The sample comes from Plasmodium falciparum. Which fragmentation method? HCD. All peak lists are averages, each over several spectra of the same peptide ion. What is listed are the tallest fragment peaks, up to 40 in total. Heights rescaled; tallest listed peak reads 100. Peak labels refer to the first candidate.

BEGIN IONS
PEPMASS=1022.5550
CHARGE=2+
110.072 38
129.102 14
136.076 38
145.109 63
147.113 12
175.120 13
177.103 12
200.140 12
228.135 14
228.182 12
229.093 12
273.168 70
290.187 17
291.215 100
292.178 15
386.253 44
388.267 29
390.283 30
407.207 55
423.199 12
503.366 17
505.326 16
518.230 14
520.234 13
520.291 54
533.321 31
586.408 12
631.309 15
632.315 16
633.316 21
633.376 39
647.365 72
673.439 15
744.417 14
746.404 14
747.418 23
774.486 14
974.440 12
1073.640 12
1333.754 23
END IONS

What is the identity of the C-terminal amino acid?
Lysine (K)

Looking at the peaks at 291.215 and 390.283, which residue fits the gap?
gap=99.068; residue=valine (V); residue mass=99.068

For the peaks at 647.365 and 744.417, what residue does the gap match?
With a residue mass of 97.053, proline (P) matches the gap of 97.052.

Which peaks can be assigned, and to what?
291.215 -> y1 +K(+144.10) | 390.283 -> y2 +V | 503.366 -> y3 +I | 273.168 -> b1 +(+144.10)-Q | 386.253 -> b2 +L | 533.321 -> b3 +F | 647.365 -> b4 +N | 744.417 -> b5 +P | 586.408 -> y4-CH4SO | 633.376 -> y4-NH3 | 673.439 -> y5-CH4SO | 774.486 -> y6-CH4SO | 1073.640 -> y9-CH4SO | 1333.754 -> y11-CH4SO | 505.326 -> a3 | 136.076 -> Y immonium | 145.109 -> intact tag

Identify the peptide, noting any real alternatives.
(+144.10)-QLFNPYGEITSM(+15.99)IVK(+144.10) 0.99

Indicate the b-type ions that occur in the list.
b1, b2, b3, b4 and b5.

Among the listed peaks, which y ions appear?
y1, y2 and y3.

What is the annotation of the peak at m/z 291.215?
m/z 291.215 is due to y1, that is, the last residue (K), charge 1+.